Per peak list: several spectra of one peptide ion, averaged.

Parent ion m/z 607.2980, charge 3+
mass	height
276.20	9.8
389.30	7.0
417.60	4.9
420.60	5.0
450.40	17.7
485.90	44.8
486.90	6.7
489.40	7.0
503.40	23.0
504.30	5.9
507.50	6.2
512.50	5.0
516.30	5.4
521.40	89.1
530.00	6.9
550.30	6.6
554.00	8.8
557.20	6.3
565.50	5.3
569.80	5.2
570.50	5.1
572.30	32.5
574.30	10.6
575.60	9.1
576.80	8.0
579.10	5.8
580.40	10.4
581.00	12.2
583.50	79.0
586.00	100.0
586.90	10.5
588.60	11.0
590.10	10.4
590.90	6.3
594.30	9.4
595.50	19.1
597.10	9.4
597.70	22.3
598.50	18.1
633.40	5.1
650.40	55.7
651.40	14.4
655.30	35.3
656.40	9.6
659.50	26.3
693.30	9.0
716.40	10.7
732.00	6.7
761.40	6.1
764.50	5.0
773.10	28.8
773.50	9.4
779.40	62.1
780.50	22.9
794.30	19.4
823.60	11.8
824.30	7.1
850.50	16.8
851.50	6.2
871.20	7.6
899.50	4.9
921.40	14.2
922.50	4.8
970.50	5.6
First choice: FQHLEPM(+15.99)AAEFNITR, confident
Theoretical neutral mass: 1818.8723 Da
Bonds covered: 9 of 14
Taxon: Schizosaccharomyces pombe
Residues whose order the peaks leave open: F1-E5, P6-M7
Ions assigned: y2 (276.20) | y3 (389.30) | b7^2 (450.40) | b8^2 (485.90) | y4 (503.40) | y4 13C (504.30) | b9^2 (521.40) | y10-H2O^2 (574.30) | y10^2 (583.50) | b10^2 (586.00) | y5-NH3 (633.40) | y5 (650.40) | y5 13C (651.40) | b5 (655.30) | b5 13C (656.40) | b11^2 (659.50) | b12^2 (716.40) | y6-H2O (761.40) | y13^2 or b13^2 (773.10) | y6 (779.40) | y6 13C (780.50) | b14^2 (823.60) | y7 (850.50) | y7 13C (851.50) | b7 (899.50) | y8 (921.40) | y8 13C (922.50) | b8 (970.50)

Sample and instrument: Species sampled: Schizosaccharomyces pombe. Fragmentation = CID. The fragment scans are low resolution (about ±0.5 m/z).